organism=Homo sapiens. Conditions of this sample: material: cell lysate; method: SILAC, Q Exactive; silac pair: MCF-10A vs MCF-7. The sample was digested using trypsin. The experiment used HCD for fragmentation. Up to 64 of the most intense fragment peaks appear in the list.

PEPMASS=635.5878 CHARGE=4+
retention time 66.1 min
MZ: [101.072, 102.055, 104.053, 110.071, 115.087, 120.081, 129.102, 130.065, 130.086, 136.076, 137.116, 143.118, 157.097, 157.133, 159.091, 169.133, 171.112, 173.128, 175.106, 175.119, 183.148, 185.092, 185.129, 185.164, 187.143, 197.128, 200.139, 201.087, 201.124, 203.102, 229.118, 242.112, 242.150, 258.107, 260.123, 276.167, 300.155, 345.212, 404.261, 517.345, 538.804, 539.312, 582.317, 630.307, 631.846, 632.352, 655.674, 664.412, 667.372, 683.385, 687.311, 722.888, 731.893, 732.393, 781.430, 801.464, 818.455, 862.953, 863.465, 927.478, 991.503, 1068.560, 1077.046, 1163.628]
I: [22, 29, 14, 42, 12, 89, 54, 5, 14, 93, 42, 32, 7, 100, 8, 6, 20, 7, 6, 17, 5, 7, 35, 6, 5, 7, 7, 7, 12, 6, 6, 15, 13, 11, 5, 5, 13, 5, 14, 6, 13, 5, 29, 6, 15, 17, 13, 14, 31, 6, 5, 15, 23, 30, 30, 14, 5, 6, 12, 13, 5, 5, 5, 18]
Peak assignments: 175.119 = y1, 276.167 = y2, 404.261 = y3, 517.345 = y4, 664.412 = y5, 801.464 = y6, 538.804 = y8²⁺, 1163.628 = y9, 582.317 = y9²⁺, 631.846 = y10²⁺, 667.372 = y11²⁺, 731.893 = y12²⁺, 781.430 = y13²⁺, 862.953 = y14²⁺, 927.478 = y15²⁺, 991.503 = y16²⁺, 185.129 = b2, 722.888 = y12-H2O²⁺, 539.312 = b6-H2O, 157.133 = a2, 143.118 = internal GL-CO, 171.112 = internal GL, 175.106 = internal TT-CO, 185.092 = internal TT-H2O, 201.087 = internal EA, 201.124 = internal VE-CO, 203.102 = internal TT, 229.118 = internal VE, 242.112 = internal TTG-H2O, 242.150 = internal LQ, 258.107 = internal QE, 260.123 = internal TTG, 300.155 = internal VEA, 101.072 = imm(Q), 102.055 = imm(E), 110.071 = imm(H), 120.081 = imm(F), 136.076 = imm(Y), 632.352 = y10²⁺ M+1, 732.393 = y12²⁺ M+1
Leading candidate: AITTGLQEYVEAVSFQHFIKTR with an M+1 precursor (strong)
Mods: none
Molecular formula: C116H180N30O34
Theoretical neutral mass: 2537.3278 Da
Explained intensity: 77%
Protein: Translin-associated protein X (TSNAX, Q99598)
Protein positions: 119-140
Protein's organism: Homo sapiens
Neutral mass: 2538.322 Da (M+1 peak)
Residues whose order the peaks leave open: A1-I2, T3-L6, F15-Q16